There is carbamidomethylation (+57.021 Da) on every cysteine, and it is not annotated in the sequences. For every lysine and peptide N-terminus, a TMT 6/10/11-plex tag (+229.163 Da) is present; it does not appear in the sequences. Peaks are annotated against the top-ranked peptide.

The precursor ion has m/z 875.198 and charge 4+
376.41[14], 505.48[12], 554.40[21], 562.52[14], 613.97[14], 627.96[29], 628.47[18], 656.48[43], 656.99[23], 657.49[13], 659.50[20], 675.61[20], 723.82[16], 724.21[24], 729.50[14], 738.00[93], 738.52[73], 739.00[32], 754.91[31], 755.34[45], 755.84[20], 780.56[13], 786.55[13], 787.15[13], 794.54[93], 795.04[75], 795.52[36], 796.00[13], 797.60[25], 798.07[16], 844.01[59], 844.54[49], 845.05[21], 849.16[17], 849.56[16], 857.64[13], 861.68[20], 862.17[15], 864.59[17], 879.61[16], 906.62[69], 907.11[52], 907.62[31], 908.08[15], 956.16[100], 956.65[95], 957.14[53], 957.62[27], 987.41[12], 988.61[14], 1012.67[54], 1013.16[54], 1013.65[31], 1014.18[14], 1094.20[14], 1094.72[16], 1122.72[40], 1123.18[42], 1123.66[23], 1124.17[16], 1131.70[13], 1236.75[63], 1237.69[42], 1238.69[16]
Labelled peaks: 376.41 is y1, 554.40 is b7^2, 562.52 is y2, 627.96 is b8^2, 656.48 is b9^2, 659.50 is b3, 675.61 is y13^3, 738.00 is b10^2, 754.91 is b15^3, 794.54 is b11^2, 797.60 is y9^2, 844.01 is b12^2, 879.61 is b13^2 or b5, 906.62 is y11^2, 956.16 is y12^2, 1012.67 is y13^2, 1094.20 is y14^2, 1122.72 is y15^2, 1131.70 is b15^2, 1236.75 is y8, 1237.69 is y8 M+1
Top hit: EYHYGNNFGYIVAFKPFDGEEWK
Confidence: high, 99%
Mods: only the fixed ones; Chemical formula: C159[13C]12H236N33[15N]3O43; Matched intensity: 43%; Bond coverage: 11 of 22; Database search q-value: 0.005; Protein: Contactin-1 (Cntn1, P12960); Protein positions: 735-757; Species: Mus musculus

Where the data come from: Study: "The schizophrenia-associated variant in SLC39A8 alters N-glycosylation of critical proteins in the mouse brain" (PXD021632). Sample: Mus musculus. The study asks whether the schizophrenia-associated A391T variant of the manganese transporter SLC39A8 changes protein N-glycosylation in the brain, using homozygous knock-in mice compared with wild type. Cortex N-glycopeptides from several mice were enriched, TMT-labelled, pooled and fractionated by high-pH reversed phase. These runs are fractions of one multiplexed pool. Cortex lysed in SDS, S-trap tryptic digestion, N-glycopeptide enrichment by HILIC and multi-lectin (ConA, WGA, RCA120), PNGase F deglycosylation, TMT 10-plex labelling, high-pH fractionation into 15 fractions, Orbitrap Fusion Lumos LC-MS/MS. The sample: material: cerebral cortex; time: adult; extract: N-glycopeptides (HILIC and multi-lectin enrichment, PNGase F deglycosylated); fraction: 13. The protein sample was treated with trypsin for digestion. The instrument in this experiment was Orbitrap Fusion Lumos; ions were fragmented by CID. Fragment tolerance: 0.5 m/z.